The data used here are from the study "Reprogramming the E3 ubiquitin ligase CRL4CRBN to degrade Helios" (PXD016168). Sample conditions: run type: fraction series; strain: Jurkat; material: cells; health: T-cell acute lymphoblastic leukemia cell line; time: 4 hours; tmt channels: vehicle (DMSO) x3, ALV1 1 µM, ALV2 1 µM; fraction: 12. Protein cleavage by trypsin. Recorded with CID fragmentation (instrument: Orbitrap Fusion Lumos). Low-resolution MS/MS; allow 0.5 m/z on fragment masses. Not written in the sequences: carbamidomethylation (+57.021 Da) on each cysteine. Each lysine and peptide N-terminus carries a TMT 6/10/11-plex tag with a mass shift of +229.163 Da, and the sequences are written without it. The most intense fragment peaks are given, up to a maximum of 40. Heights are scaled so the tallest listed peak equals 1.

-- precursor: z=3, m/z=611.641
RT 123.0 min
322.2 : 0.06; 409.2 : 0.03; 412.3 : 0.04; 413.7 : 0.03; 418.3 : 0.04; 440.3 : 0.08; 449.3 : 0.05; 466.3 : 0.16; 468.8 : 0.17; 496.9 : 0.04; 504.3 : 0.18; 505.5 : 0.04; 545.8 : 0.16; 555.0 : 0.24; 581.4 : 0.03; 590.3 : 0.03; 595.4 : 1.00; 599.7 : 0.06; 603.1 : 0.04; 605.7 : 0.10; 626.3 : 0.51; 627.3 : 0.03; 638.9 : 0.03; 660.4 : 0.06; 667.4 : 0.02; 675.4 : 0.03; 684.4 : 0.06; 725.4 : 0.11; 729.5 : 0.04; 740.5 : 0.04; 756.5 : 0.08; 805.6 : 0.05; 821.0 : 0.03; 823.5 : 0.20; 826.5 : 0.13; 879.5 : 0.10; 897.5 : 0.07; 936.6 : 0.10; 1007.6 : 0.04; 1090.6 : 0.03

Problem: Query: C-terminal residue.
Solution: R (arginine).

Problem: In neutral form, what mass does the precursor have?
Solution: The value is 1831.901 Da, the product of (m/z − 1.00728) and 3.

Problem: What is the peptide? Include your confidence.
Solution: VDSEYIATVCGSFR
Confidence in the match: 0.99

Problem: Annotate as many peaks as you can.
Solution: 595.4: b9-H2O²⁺; 626.3: y5; 555.0: b8²⁺; 823.5: b5; 504.3: b7²⁺; 468.8: b6²⁺; 545.8: b8-H2O²⁺; 466.3: y4; 826.5: y7; 725.4: y6; 879.5: y8-H2O; 605.7: p-H2O³⁺; 936.6: b6; 756.5: b12²⁺; 440.3: y8-H2O²⁺; 897.5: y8; 322.2: y2; 660.4: b4; 684.4: b10²⁺; 496.9: y9-H2O²⁺; 1007.6: b7; 627.3: y5 M+1; 1090.6: b8-H2O; 821.0: b13-H2O²⁺; 409.2: y3; 413.7: y7²⁺; 675.4: b10-H2O²⁺

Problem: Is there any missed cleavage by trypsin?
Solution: No missed cleavages.